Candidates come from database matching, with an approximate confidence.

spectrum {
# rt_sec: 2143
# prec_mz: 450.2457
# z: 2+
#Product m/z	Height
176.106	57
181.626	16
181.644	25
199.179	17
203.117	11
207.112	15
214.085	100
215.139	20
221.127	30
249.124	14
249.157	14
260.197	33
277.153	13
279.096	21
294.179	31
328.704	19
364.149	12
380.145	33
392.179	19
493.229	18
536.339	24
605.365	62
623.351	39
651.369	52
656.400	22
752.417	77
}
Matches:
1. FTDYLLK | fairly confident, 95%
PTMs: none
Elemental formula: C44H66N8O12
Precursor mass error: -3.5 ppm
Intensity explained: 39%
Bonds covered: 4 of 6
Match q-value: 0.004
Measured neutral mass: 898.477 Da
Termini: one end was not made by the enzyme
Assigned peaks:
mz,ion
752.417,y6
651.369,y5
260.197,y2
380.145,int. TDY
221.127,a2
536.339,y4
392.179,int. DYL
493.229,int. TDYL
249.124,b2
364.149,b3

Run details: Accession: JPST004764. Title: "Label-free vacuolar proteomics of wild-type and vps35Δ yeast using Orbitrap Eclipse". The sample originates from Saccharomyces cerevisiae. The sample: strain: BY4741; material: isolated vacuoles; genotype: wild type; time: stationary phase. Protein digestion was performed with trypsin. Fragmentation by HCD; spectra measured on Orbitrap Eclipse.